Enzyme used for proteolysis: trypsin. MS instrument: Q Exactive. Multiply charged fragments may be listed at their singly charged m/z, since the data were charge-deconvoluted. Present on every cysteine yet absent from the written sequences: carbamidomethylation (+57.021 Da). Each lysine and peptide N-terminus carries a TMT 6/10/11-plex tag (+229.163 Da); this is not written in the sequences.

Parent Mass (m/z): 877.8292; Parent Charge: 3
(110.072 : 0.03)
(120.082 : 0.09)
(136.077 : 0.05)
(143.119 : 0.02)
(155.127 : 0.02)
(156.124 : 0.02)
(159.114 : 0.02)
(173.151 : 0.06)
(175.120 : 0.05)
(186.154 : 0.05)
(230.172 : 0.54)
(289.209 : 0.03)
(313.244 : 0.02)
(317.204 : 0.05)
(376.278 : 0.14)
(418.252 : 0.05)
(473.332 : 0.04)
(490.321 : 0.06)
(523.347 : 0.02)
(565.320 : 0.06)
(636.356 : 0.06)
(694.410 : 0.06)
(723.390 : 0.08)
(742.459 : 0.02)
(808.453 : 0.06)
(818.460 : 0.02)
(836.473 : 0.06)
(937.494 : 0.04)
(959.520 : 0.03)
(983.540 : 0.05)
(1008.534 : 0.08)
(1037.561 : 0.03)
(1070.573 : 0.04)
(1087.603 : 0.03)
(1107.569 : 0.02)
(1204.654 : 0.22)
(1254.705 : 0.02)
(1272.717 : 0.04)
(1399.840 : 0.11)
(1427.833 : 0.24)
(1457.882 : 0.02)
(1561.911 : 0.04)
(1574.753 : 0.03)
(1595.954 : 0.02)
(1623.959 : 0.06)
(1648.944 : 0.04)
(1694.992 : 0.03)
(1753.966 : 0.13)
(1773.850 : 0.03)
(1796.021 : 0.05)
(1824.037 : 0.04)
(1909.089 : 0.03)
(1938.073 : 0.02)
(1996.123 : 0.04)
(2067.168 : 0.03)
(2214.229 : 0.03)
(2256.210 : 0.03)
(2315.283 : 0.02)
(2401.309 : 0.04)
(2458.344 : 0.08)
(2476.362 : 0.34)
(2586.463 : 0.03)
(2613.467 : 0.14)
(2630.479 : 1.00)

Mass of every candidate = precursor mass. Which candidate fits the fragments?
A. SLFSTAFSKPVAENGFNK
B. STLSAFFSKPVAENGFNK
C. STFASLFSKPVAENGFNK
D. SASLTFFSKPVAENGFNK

(C)
Counting the matched b and y ions gives 21 for A, 23 for B, 29 for C and 21 for D.

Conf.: 99%
Interpreted peaks: 230.17 is whole tag | 1427.83 is b9 | 1204.65 is y9 | 376.28 is y1 | 1399.84 is a9 | 120.08 is imm. F | 723.39 is b5 | 1008.53 is y7 | 636.36 is b4 | 808.45 is y5 | 565.32 is b3 | 836.47 is b6 | 1623.96 is b11 | 694.41 is y4 | 490.32 is y2 | 418.25 is b2 | 983.54 is b7 | 317.20 is b1 | 1796.02 is y12 | 1996.12 is y14 | 1648.94 is y11 | 1824.04 is b13 | 937.49 is y6 | 1070.57 is b8 | 1561.91 is y10 | 2214.23 is y16 | 1909.09 is y13 | 2256.21 is b17 | 2067.17 is y15 | 1694.99 is b12 | 289.21 is a1 | 1938.07 is b14 | 2315.28 is y17 | 1595.95 is a11 | 818.46 is b6-H2O